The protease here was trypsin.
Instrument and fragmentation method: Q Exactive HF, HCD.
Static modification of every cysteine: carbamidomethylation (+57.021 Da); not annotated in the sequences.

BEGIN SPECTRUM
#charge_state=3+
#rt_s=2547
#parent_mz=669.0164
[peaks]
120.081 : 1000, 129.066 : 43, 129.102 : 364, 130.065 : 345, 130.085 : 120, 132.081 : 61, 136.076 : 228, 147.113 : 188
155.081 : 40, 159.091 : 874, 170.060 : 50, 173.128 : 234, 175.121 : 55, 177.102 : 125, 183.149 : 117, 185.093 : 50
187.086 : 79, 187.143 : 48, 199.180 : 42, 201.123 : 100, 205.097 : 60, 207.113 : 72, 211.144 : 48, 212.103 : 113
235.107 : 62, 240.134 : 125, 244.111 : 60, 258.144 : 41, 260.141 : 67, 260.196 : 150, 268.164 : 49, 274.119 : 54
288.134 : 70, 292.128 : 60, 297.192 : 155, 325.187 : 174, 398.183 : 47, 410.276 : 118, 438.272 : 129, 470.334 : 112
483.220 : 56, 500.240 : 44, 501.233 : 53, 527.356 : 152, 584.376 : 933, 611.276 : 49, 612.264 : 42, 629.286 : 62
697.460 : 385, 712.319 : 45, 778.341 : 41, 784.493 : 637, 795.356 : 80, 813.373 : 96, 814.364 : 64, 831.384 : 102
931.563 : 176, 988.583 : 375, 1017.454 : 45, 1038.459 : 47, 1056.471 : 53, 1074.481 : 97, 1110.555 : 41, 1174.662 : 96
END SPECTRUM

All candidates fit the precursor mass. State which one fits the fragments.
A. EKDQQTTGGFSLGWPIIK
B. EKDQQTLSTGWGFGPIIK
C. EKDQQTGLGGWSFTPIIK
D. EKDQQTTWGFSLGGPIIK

Answer: D

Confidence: 0.99
Assignments: {"immonium F": 120.08, "y1-H2O": 129.10, "y1-NH3": 130.09, "y1": 147.11, "int GP": 155.08, "immonium W": 159.09, "int SL-CO": 173.13, "int GF-CO": 177.10, "int PI-CO": 183.15, "b3²⁺": 187.09, "y3²⁺": 187.14, "int SL": 201.12, "int GF": 205.10, "int FS-CO": 207.11, "int PI": 211.14, "int GGP": 212.10, "int FS": 235.11, "b2-H2O": 240.13, "b2": 258.14, "int TW-CO": 260.14, "y2": 260.20, "int GPI": 268.16, "int GFS-H2O": 274.12, "int TW": 288.13, "int GFS": 292.13, "int LGGP": 325.19, "y4": 470.33, "b4-H2O": 483.22, "b4": 501.23, "y5": 527.36, "y6": 584.38, "b10²⁺": 611.28, "b5-NH3": 612.26, "b5": 629.29, "y7": 697.46, "b6-H2O": 712.32, "y8": 784.49, "b7-H2O": 813.37, "b7-NH3": 814.36, "b7": 831.38, "y9": 931.56, "y10": 988.58, "b8": 1017.45, "b9-H2O": 1056.47, "b9": 1074.48, "y11": 1174.66}